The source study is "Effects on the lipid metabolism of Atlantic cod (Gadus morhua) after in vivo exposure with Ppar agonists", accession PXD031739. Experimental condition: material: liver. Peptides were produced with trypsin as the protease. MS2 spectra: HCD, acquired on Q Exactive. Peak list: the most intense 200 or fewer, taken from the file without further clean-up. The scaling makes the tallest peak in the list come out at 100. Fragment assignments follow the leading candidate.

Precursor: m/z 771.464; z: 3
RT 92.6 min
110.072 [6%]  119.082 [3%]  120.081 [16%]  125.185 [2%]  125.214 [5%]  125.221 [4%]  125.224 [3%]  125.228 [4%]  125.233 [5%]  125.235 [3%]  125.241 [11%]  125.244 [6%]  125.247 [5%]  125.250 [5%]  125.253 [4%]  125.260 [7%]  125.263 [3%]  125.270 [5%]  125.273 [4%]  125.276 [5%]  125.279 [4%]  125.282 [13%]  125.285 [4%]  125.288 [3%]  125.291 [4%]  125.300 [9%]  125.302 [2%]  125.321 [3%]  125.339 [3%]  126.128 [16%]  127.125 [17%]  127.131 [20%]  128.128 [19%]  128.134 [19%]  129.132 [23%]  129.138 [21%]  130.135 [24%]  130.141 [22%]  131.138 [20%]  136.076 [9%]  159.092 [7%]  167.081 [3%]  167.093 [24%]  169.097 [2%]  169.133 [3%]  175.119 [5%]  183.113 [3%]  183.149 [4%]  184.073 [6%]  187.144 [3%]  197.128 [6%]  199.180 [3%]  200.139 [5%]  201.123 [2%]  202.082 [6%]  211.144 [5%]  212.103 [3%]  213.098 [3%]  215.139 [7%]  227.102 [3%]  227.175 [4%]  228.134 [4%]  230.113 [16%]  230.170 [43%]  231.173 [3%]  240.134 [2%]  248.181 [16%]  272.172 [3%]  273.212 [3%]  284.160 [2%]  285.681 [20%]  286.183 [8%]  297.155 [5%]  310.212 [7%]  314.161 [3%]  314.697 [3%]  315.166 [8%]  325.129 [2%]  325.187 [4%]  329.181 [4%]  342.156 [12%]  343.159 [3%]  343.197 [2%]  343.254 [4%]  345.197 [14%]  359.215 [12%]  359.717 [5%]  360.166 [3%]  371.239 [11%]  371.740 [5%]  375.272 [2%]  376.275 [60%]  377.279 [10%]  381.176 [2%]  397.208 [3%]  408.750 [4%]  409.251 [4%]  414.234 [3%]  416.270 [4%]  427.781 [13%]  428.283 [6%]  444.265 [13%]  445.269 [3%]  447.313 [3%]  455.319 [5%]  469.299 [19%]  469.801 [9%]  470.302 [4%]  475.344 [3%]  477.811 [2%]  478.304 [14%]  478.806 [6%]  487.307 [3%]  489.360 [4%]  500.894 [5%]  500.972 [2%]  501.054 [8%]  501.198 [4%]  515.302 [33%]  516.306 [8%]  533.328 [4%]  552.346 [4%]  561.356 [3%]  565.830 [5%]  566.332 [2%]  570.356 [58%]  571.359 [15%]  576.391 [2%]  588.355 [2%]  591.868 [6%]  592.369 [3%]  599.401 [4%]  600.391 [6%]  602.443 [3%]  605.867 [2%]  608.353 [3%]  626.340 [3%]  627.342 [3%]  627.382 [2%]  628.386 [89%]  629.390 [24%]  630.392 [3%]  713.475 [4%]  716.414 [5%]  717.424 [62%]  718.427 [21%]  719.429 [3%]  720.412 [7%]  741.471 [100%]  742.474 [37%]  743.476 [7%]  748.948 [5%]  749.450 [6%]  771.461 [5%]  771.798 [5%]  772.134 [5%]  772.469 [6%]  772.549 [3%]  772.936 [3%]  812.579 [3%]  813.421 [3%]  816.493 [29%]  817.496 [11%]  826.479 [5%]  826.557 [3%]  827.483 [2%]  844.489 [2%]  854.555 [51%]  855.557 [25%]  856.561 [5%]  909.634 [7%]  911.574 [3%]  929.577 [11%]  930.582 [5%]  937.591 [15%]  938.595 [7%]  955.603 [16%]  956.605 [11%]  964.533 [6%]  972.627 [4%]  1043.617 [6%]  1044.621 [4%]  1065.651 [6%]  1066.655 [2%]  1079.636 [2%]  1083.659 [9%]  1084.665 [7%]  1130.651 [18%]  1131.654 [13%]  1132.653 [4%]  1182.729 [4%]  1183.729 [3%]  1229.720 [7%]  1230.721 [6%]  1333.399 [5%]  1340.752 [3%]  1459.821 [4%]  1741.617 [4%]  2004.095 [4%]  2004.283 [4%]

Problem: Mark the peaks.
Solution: 376.275 -> y1 +K(+229.16), 570.356 -> y2 +H(+57.02), 285.681 -> y2++, 717.424 -> y3 +F, 359.215 -> y3++, 816.493 -> y4 +V, 408.750 -> y4++, 929.577 -> y5 +L, 1043.617 -> y6 +N, 1130.651 -> y7 +S, 565.830 -> y7++, 1229.720 -> y8 +V, 345.197 -> b1 +(+229.16)-D, 444.265 -> b2 +V, 515.302 -> b3 +A, 628.386 -> b4 +L, 741.471 -> b5 +L, 854.555 -> b6 +L, 955.603 -> b7 +T, 1083.659 -> b8 +Q, 1182.729 -> b9 +V, 552.346 -> y2-H2O, 1340.752 -> y9-NH3, 937.591 -> b7-H2O, 1065.651 -> b8-H2O, 416.270 -> a2, 487.307 -> a3, 600.391 -> a4, 713.475 -> a5, 826.557 -> a6, 771.461 -> prec+++, 184.073 -> SN-H2O internal, 187.144 -> LT-CO internal, 197.128 -> LT-H2O internal, 199.180 -> LL-CO internal, 200.139 -> QV-CO internal, 202.082 -> SN internal, 212.103 -> TQ-H2O internal, 215.139 -> LT internal, 227.175 -> LL internal, 228.134 -> QV internal, 230.113 -> TQ internal, 297.155 -> QVS-H2O internal, 314.161 -> FH(+57.02)-CO internal, 315.166 -> QVS internal, 325.187 -> LTQ-H2O internal, 329.181 -> TQV internal, 342.156 -> FH(+57.02) internal, 343.197 -> LTQ internal, 414.234 -> VSNL internal, 110.072 -> H immonium, 120.081 -> F immonium, 230.170 -> whole tag, 126.128 -> reporter, 127.125 -> reporter, 127.131 -> reporter, 128.128 -> reporter, 128.134 -> reporter, 129.132 -> reporter, 129.138 -> reporter, 130.135 -> reporter, 130.141 -> reporter, 131.138 -> reporter, 231.173 -> whole tag M+1, 286.183 -> y2++ M+1, 343.159 -> FH(+57.02) internal M+1, 359.717 -> y3++ M+1, 377.279 -> y1 M+1, 409.251 -> y4++ M+1, 445.269 -> b2 M+1, 516.306 -> b3 M+1, 566.332 -> y7++ M+1, 571.359 -> y2 M+1, 629.390 -> b4 M+1, 630.392 -> b4 M+2, 718.427 -> y3 M+1, 719.429 -> y3 M+2, 742.474 -> b5 M+1, 743.476 -> b5 M+2, 771.798 -> prec+++ M+1, 772.134 -> prec+++ M+2, 772.469 -> prec+++ M+3, 817.496 -> y4 M+1, 855.557 -> b6 M+1, 856.561 -> b6 M+2, 930.582 -> y5 M+1, 938.595 -> b7-H2O M+1, 956.605 -> b7 M+1, 1044.621 -> y6 M+1, 1066.655 -> b8-H2O M+1, 1084.665 -> b8 M+1, 1131.654 -> y7 M+1, 1132.653 -> y7 M+2, 1183.729 -> b9 M+1, 1230.721 -> y8 M+1

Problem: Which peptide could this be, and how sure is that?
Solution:
1. (+229.16)-DVALLLTQVSNLVFH(+57.02)K(+229.16) [0.90]

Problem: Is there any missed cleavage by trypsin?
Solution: None were missed.

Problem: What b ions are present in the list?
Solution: b1, b2, b3, b4, b5, b6, b7, b8 and b9.

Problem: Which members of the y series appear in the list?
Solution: y1, y2, y3, y4, y5, y6, y7 and y8.